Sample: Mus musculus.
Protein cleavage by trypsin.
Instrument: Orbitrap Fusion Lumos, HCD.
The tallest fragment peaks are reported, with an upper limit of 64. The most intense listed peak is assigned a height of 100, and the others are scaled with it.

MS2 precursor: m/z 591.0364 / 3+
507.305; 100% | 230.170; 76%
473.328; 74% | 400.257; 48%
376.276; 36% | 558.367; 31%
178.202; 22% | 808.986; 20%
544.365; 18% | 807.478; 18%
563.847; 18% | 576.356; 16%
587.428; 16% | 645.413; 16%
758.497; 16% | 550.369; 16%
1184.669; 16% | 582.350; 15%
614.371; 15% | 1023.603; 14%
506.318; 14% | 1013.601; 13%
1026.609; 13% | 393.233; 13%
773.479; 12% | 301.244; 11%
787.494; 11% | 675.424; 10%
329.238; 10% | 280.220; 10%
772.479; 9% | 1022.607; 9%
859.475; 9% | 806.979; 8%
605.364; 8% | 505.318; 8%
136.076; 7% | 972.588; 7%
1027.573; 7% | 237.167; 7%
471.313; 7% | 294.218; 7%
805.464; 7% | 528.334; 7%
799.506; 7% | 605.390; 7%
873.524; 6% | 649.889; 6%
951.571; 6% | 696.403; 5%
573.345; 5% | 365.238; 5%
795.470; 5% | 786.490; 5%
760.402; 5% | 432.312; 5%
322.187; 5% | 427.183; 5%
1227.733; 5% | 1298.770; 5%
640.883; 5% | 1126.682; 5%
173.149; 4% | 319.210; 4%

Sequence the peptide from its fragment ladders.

Precursor m/z 591.0364, charge 3+, neutral mass 1770.087 Da.

The y ions, taken from the C-terminus, build up from water plus a proton (19.018):
y1 376.276: +357.258 = K(+229.16)
y2 473.328: +97.052 = P
y3 544.365: +71.037 = A
y4 645.413: +101.048 = T
y5 758.497: +113.084 = L/I
y6 873.524: +115.027 = D
y7 972.588: +99.064 = V
y9 1184.669: +212.081 = a gap that fits D + P (order open)
What is left from the last y ion to MH+: 586.43 = K(+229.16) with the terminal +229.16

From the N-terminus, the b series, with one proton (1.007) as its origin:
b1 587.428: +586.421 = K(+229.16) with the terminal +229.16
b3 799.506: +212.078 = a gap that fits D + P (order open)
b5 1013.601: +214.095 = a gap that fits D + V (order open)
b6 1126.682: +113.081 = L/I
b7 1227.733: +101.051 = T
b8 1298.770: +71.037 = A
Final b -> MH+ less water: 454.31 = a gap that fits K(+229.16) + P (order open)

So far the sequence reads (tmt)-K(tmt)(212.078 Da)VDLTAPK(tmt), with masses in place of the unread parts. Each L may be isoleucine.

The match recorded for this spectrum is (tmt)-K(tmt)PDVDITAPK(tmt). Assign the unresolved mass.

212.078 Da is PD, whose residues add up to 212.080.
Calculated mass 1770.086 Da; observed 1770.087 Da.

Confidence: high
Fragment matches:
whole tag 230.170
y2^2 237.167
b1^2 294.218
y1 376.276
b3^2 400.257
internal PDVD 427.183
y2 473.328
b5^2 507.305
y3 544.365
b6^2 563.847
b1 587.428
b7-18^2 605.364
b7^2 614.371
b8-18^2 640.883
y4 645.413
b8^2 649.889
y5 758.497
b3 799.506
y6 873.524
y7 972.588
b5 1013.601
b6 1126.682
y9 1184.669
b7 1227.733
b8 1298.770